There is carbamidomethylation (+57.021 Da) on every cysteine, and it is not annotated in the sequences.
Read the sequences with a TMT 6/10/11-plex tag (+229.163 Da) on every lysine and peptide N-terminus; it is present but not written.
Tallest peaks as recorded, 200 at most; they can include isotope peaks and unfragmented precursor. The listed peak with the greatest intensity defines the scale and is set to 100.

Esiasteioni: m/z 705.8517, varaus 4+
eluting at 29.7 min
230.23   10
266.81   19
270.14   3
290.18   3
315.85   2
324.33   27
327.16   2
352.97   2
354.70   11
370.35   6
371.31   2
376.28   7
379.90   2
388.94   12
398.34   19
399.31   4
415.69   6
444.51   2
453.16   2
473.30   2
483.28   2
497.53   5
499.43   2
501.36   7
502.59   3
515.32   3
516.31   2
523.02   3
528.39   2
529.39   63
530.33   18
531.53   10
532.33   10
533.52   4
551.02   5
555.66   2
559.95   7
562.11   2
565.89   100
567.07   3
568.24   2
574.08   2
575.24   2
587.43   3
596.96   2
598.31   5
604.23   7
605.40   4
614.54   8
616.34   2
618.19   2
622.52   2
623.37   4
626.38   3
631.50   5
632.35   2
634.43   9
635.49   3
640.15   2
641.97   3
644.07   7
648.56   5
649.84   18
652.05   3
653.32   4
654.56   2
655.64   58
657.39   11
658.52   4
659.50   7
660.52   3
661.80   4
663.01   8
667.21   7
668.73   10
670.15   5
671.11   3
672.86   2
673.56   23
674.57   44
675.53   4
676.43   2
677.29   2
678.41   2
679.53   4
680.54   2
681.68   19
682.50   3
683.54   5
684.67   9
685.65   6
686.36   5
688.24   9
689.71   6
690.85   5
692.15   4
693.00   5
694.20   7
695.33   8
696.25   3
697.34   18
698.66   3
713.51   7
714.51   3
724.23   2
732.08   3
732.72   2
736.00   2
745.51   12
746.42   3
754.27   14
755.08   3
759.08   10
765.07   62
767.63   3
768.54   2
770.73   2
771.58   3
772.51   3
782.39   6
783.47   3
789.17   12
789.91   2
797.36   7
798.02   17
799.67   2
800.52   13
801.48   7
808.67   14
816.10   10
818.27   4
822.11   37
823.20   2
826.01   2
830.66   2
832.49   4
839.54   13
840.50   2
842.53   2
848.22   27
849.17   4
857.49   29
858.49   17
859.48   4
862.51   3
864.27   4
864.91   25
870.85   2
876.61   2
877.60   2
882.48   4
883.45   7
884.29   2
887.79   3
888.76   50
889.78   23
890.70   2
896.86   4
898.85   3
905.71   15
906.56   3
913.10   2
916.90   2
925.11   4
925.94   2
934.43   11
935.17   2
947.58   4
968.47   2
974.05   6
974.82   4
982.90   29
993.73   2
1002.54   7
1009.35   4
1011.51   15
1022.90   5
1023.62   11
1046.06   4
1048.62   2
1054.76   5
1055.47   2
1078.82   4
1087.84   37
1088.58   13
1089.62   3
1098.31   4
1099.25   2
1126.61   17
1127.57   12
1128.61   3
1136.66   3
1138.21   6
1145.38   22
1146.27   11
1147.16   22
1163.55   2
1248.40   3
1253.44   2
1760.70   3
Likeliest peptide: PAMPSSGPGDTSSSAAEREEDRK [0.99]
Chemical formula: C109[13C]8H192N32[15N]2O44S; Calculated monoisotopic mass: 2819.3761 Da; Precursor mass error: +0.5 ppm; Bond coverage: 16 of 22; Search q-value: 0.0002; Organism: Homo sapiens; Measured neutral mass: 2819.378 Da
Matched peaks: [(266.81, "y2++"), (324.33, "y3++"), (327.16, "b1"), (370.35, "a2"), (376.28, "y1"), (388.94, "y4++"), (398.34, "b2"), (399.31, "b2 M+1"), (501.36, "a3"), (529.39, "b3"), (530.33, "b3 M+1"), (532.33, "y2 or y12+++"), (565.89, "y13+++"), (614.54, "b11++"), (626.38, "b4"), (655.64, "y16+++"), (674.57, "y17+++"), (713.51, "b5"), (714.51, "b5 M+1"), (754.27, "y11++"), (765.07, "y20+++"), (800.52, "b6"), (801.48, "b6 M+1"), (808.67, "y21+++"), (816.10, "b16++ or b22+++"), (848.22, "y13++"), (857.49, "b7"), (858.49, "b7 M+1"), (905.71, "y14++ or y5"), (934.43, "y15++"), (982.90, "y16++"), (1011.51, "b9"), (1087.84, "b20++"), (1126.61, "b10"), (1127.57, "b10 M+1"), (1145.38, "b21++")]

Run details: The sample comes from Homo sapiens. Sample details: run type: fraction series; strain: Jurkat; material: cells; health: T-cell acute lymphoblastic leukemia cell line; time: 4 hours; tmt channels: vehicle (DMSO) x3, ALV1 1 µM, ALV2 1 µM; fraction: 24. For digestion, trypsin was used. Mass spectrometer Orbitrap Fusion Lumos, fragmentation CID. Low-resolution MS/MS; allow 0.5 m/z on fragment masses.